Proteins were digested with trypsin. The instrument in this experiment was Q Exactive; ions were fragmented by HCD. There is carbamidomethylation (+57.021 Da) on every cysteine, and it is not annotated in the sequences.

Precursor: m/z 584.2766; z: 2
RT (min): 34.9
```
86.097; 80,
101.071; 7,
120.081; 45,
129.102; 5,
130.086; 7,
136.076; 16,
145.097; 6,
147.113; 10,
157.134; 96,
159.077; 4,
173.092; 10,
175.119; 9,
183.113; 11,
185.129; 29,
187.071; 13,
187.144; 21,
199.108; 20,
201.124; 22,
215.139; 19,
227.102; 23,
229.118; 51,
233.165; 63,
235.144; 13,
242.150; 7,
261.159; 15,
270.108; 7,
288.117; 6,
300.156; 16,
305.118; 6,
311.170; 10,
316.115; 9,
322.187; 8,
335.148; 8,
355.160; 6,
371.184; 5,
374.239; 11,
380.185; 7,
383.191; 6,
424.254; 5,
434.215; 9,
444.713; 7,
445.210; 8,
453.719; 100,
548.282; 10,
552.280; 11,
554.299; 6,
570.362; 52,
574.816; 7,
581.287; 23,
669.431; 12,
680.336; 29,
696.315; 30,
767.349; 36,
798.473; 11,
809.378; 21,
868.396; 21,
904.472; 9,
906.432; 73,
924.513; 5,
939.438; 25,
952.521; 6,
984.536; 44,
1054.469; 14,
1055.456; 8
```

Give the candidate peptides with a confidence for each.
{"LDATADFVCR": "confident"}

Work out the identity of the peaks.
86.10: L/I immonium
120.08: F immonium
175.12: y1
201.12: a2
229.12: b2
270.11: int DAT-H2O
288.12: int DAT
300.16: b3
335.15: y2
383.19: b4-H2O
434.22: y3
581.29: y4
696.32: y5
767.35: y6
868.40: y7
939.44: y8
1054.47: y9